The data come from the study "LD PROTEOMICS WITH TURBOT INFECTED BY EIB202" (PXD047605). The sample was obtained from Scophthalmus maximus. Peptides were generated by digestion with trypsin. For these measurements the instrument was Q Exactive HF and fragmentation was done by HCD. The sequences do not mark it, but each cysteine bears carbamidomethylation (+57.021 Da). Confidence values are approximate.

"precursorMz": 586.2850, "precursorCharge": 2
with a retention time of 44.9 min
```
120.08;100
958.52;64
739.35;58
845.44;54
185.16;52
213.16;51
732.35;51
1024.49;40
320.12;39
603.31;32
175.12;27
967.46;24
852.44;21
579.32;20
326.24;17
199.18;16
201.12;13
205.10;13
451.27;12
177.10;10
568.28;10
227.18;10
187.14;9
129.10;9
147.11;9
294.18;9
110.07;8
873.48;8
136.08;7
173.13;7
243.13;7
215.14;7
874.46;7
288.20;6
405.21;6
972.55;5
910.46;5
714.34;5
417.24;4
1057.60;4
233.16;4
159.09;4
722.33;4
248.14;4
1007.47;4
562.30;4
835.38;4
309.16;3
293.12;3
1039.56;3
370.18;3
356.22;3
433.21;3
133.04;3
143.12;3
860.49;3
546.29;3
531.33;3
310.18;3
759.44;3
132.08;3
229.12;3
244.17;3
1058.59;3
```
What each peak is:
m/z 175.12: y1
m/z 288.20: y2
m/z 451.27: y3
m/z 579.32: y4
m/z 739.35: y5
m/z 370.18: y5 2+
m/z 852.44: y6
m/z 967.46: y7
m/z 1024.49: y8
m/z 205.10: b2
m/z 320.12: b3
m/z 433.21: b4
m/z 562.30: y4-NH3
m/z 722.33: y5-NH3
m/z 1007.47: y8-NH3
m/z 177.10: a2
m/z 405.21: a4
m/z 201.12: internal DL-CO
m/z 229.12: internal DL
m/z 120.08: imm F
m/z 133.04: imm C(cam)
m/z 136.08: imm Y
Top hit: FGDLCQYLR (confidence 99%)
Modified residues: only the fixed ones; Molecular formula: C52H78N14O15S; Calculated mass: 1170.5492 Da; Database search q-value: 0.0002; Neutral mass: 1170.555 Da
Another precursor seems to contribute: LVILEGELER [z=2] - b2 213.16, b3 326.24, y3 417.24, y4 546.29, y5 603.31, y6 732.35, y7 845.44, y8 958.52